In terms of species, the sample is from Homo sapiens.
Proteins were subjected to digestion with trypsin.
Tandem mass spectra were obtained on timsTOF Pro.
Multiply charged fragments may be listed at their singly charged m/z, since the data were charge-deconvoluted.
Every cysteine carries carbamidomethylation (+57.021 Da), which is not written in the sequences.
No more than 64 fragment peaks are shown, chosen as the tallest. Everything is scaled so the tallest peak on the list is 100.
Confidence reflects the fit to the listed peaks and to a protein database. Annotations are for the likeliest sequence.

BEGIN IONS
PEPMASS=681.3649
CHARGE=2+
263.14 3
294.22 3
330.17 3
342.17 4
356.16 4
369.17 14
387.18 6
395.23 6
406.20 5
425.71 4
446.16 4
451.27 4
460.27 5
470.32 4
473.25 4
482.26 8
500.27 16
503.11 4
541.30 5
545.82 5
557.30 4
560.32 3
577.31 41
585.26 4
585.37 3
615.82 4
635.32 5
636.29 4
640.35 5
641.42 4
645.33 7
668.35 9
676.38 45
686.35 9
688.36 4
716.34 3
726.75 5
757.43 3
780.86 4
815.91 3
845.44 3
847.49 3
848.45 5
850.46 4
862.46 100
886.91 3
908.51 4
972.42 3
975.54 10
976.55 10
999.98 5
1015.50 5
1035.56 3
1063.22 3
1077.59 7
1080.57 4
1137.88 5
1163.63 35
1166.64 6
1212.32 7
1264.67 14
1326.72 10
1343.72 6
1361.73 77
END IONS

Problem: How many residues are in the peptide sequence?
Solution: Residue count: 12.

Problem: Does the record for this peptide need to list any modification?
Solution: No modification to report.

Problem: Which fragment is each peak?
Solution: 577.31 -> y5, 676.38 -> y6, 862.46 -> y7, 975.54 -> y8, 1163.63 -> y10, 1264.67 -> y11, 500.27 -> b5, 686.35 -> b6, 845.44 -> y7-17, 369.17 -> b4-18, 482.26 -> b5-18, 668.35 -> b6-18, 1361.73 -> prec, 976.55 -> y8 isotope

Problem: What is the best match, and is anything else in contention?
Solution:
#1 PTSTIWVSMLAR [very strong, 99%]

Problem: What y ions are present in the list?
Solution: y5, y6, y7, y8, y10 and y11.